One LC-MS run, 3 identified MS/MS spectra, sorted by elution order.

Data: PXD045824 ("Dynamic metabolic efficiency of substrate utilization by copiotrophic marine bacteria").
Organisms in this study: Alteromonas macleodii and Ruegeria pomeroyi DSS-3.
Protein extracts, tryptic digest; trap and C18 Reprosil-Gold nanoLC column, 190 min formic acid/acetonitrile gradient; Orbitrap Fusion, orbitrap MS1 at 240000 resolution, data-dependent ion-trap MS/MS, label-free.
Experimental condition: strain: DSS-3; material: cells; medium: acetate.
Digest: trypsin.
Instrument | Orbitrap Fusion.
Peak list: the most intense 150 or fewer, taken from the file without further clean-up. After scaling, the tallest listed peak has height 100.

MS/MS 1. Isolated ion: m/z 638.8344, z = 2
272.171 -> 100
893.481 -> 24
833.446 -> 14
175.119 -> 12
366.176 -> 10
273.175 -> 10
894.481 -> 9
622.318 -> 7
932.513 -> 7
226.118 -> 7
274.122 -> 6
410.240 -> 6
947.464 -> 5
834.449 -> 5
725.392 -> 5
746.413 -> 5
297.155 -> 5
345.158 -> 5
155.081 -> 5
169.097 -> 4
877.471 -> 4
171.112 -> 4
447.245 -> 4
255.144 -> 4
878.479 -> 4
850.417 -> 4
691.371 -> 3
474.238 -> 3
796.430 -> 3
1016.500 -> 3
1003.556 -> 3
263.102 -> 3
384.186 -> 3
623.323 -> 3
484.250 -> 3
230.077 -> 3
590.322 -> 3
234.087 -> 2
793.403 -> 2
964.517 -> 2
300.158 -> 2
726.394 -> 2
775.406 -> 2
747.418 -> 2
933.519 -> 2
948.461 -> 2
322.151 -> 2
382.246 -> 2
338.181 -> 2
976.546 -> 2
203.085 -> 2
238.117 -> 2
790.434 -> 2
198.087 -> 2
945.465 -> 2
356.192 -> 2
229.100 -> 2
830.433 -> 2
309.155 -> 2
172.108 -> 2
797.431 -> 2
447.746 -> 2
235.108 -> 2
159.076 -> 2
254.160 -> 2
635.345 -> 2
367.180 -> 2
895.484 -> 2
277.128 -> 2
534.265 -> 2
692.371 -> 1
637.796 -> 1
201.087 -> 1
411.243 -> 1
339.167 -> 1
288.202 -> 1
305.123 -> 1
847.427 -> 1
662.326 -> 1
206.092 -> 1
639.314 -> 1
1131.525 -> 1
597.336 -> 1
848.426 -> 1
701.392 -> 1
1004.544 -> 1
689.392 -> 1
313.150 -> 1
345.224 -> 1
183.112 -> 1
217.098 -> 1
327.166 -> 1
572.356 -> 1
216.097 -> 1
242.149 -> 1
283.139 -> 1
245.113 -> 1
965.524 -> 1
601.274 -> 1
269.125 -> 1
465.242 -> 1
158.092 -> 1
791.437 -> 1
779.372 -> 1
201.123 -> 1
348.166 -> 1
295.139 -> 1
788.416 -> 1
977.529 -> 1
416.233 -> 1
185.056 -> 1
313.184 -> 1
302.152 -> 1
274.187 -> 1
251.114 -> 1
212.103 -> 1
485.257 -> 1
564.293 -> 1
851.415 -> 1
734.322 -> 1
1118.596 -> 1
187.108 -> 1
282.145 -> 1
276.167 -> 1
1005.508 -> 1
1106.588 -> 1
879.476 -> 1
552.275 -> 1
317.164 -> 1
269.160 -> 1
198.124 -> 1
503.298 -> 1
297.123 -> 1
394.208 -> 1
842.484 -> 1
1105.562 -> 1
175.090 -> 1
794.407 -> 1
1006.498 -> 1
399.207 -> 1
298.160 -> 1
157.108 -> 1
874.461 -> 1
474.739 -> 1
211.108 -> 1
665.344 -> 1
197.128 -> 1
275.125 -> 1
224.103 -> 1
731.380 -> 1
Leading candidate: GTGPAPAGALPDPR, secure
Molecular formula: C55H89N17O18
Matched intensity: 58%
Precursor neutral mass: 1275.654 Da
Fragment matches: 272.171: y2, 893.481: y9, 175.119: y1, 366.176: b5-18, 273.175: y2 M+1, 894.481: y9 M+1, 226.118: internal-GPA, 410.240: internal-PAGAL, 725.392: y7, 297.155: internal-APAG, 155.081: internal-GP, 169.097: internal-PA, 447.245: y9^2, 255.144: y2-17, 796.430: y8, 384.186: b5, 484.250: y4, 964.517: y10, 726.394: y7 M+1, 775.406: b10-18, 198.087: b3-18, 356.192: a5, 797.431: y8 M+1, 447.746: y9^2 M+1, 159.076: b2, 254.160: y2-18, 367.180: b5-18 M+1, 895.484: y9 M+2, 534.265: b7-18, 411.243: internal-PAGAL M+1, 662.326: b9-18, 597.336: y5, 313.150: b4, 327.166: internal-TGPA, 216.097: b3, 242.149: internal-GAL, 965.524: y10 M+1, 465.242: internal-PAPAGA, 158.092: y1-17, 295.139: b4-18, 313.184: internal-AGAL, 485.257: y4 M+1, 1118.596: y12, 1005.508: b12, 552.275: b7, 394.208: internal-PAPAG, 298.160: internal-APAG M+1, 157.108: y1-18
Likely also present: FDADEEQVAVR, 2+, precursor 639.80. Ions: 263.102: b2, 274.187: y2, 345.224: y3, 701.392: y6, 830.433: y7, 945.465: y8, 1016.500: y9, 1131.525: y10

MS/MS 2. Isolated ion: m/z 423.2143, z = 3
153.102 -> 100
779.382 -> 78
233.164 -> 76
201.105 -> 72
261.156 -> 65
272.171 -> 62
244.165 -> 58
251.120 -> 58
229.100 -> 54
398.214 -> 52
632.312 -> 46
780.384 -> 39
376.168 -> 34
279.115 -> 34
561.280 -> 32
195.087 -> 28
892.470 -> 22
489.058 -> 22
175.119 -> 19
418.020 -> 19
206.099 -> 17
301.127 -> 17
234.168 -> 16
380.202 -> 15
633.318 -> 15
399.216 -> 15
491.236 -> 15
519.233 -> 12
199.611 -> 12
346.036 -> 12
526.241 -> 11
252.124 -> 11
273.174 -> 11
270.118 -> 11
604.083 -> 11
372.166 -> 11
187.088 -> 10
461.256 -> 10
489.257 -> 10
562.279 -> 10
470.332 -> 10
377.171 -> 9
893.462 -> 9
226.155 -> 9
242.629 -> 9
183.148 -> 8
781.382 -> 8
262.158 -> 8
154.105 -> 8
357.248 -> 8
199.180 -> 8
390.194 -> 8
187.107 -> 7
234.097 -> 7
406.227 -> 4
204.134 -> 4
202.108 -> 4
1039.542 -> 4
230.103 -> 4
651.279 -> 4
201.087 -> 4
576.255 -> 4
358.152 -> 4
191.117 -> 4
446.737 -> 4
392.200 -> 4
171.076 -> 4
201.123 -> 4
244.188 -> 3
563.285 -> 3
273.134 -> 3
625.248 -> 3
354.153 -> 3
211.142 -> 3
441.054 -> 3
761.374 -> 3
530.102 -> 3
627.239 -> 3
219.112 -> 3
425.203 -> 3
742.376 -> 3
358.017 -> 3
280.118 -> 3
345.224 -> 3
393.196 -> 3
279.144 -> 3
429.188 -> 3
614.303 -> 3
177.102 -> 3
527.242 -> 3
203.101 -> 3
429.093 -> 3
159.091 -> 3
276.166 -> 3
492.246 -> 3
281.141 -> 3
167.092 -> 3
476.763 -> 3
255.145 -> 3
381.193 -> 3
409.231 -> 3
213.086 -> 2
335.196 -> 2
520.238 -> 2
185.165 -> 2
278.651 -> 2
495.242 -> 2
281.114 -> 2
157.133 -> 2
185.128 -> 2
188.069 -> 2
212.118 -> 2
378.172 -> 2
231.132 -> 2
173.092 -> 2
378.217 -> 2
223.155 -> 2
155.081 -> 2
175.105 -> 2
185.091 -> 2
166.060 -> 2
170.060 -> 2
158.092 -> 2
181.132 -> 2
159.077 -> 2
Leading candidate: PMFIFAYHGGK, secure
Molecular formula: C62H86N14O13S
Matched intensity: 45%
Precursor neutral mass: 1266.621 Da
Fragment matches: 779.382: y7, 201.105: a2, 261.156: y3, 229.100: b2, 398.214: y4, 632.312: y6, 780.384: y7 M+1, 376.168: b3, 561.280: y5, 892.470: y8, 380.202: y4-18, 633.318: y6 M+1, 399.216: y4 M+1, 519.233: internal-FAYH, 199.611: y4^2, 372.166: internal-AYH, 461.256: a4, 489.257: b4, 562.279: y5 M+1, 377.171: b3 M+1, 781.382: y7 M+2, 262.158: y3 M+1, 390.194: y7^2, 187.107: y2-17, 204.134: y2, 202.108: a2 M+1, 1039.542: y9, 230.103: b2 M+1, 358.152: b3-18, 446.737: y8^2, 392.200: internal-MFI, 563.285: y5 M+2, 429.188: internal-AYHG, 281.141: y5^2, 381.193: y4-17, 520.238: internal-FAYH M+1, 495.242: b8-18^2, 378.172: b3 M+2

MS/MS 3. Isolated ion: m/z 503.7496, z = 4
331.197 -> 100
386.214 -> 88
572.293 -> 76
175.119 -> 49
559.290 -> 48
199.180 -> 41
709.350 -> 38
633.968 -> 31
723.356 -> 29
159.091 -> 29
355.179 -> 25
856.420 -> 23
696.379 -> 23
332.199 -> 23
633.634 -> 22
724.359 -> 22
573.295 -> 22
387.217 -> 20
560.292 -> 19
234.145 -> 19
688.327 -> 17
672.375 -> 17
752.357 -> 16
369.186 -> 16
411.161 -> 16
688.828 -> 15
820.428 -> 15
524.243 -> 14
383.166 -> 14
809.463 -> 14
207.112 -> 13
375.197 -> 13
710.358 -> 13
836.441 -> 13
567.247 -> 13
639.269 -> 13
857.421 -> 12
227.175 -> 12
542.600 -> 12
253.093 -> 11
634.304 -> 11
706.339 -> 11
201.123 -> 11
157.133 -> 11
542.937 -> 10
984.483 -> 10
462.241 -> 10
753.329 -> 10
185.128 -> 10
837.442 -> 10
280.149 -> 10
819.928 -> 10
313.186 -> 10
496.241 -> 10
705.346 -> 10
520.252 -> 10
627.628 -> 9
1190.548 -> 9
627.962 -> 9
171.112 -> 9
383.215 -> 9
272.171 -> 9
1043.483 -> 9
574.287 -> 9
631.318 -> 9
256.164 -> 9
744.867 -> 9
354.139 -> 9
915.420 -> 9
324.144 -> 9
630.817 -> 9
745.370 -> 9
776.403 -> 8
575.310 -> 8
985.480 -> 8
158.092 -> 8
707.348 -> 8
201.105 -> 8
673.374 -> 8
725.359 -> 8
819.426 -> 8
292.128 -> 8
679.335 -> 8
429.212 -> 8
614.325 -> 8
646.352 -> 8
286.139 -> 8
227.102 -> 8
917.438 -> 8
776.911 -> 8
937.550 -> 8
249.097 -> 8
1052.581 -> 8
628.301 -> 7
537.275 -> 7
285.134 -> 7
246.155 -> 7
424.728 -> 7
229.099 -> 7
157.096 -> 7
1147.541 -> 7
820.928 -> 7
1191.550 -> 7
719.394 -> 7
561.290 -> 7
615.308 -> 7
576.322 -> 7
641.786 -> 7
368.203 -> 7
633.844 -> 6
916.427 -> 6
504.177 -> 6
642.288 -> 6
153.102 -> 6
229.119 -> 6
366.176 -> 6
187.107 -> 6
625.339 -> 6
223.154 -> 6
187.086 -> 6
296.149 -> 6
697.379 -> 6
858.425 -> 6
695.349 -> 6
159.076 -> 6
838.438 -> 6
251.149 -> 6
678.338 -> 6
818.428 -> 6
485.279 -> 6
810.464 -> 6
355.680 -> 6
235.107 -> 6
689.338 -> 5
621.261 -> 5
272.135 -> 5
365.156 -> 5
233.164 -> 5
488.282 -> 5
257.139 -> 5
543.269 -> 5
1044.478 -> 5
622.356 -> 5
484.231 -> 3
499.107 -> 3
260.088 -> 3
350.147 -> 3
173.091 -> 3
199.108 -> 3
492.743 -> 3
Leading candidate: LGTDHIDLYQFHWPNR, secure
Molecular formula: C93H130N26O25
Matched intensity: 40%
Precursor neutral mass: 2010.969 Da
Fragment matches: 386.214: y3, 572.293: y4, 175.119: y1, 709.350: y5, 633.968: y15^3 M+1, 159.091: immonium W, 355.179: y5^2, 856.420: y6, 633.634: y15^3, 724.359: a7, 573.295: y4 M+1, 387.217: y3 M+1, 688.327: y10^2, 752.357: b7, 369.186: y3-17, 411.161: internal-GTDH, 688.828: y10^2 M+1, 524.243: b5, 710.358: y5 M+1, 857.421: y6 M+1, 542.600: y12^3, 634.304: y15^3 M+2, 542.937: y12^3 M+1, 984.483: y7, 171.112: b2, 631.318: y9^2 M+1, 744.867: y11^2, 354.139: internal-TDH, 630.817: y9^2, 745.370: y11^2 M+1, 985.480: y7 M+1, 158.092: y1-17, 725.359: a7 M+1, 1147.541: y8, 368.203: y3-18, 153.102: b2-18, 366.176: internal-DHI, 858.425: y6 M+2, 355.680: y5^2 M+1, 272.135: y2-17, 543.269: y12^3 M+2, 484.231: y7-17^2, 492.743: y7^2